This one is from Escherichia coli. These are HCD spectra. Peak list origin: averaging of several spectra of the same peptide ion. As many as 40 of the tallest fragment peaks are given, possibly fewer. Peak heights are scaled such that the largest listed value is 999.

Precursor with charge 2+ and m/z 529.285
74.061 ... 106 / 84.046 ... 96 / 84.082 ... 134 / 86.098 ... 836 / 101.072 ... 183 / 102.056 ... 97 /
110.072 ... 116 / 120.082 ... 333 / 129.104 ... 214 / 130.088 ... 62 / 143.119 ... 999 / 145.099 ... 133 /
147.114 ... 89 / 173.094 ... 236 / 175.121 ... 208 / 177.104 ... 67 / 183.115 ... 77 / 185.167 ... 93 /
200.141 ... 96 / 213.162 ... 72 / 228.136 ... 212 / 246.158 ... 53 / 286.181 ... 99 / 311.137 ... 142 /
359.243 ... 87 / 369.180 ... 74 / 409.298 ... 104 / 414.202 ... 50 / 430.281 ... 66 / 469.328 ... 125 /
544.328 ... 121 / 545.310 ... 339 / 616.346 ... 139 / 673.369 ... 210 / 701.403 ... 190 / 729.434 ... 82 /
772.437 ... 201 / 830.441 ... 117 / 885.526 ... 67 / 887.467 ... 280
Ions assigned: 175.121 (y1 +R), 246.158 (y2 +A), 359.243 (y3 +L), 545.310 (y5 +GE), 701.403 (y7 +GV), 830.441 (y8 +E), 887.467 (y9 +G), 228.136 (b2 +[Carbamidomethyl]-LG), 414.202 (b4 +EG), 143.119 (a1), 200.141 (a2), 84.046 (imm. E-H2O), 86.098 (imm. L/I), 102.056 (imm. E)
Rank 1: [Carbamidomethyl]-LGEGVGELAR, confident
Mods: carbamidomethylation on the N-terminus | Calculated monoisotopic mass: 1056.5564 Da | Bonds covered: 8 of 9 | From protein: PEP-dependent dihydroxyacetone kinase, phosphoryl donor subunit DhaM (dhaM, P37349) | Taxon: Escherichia coli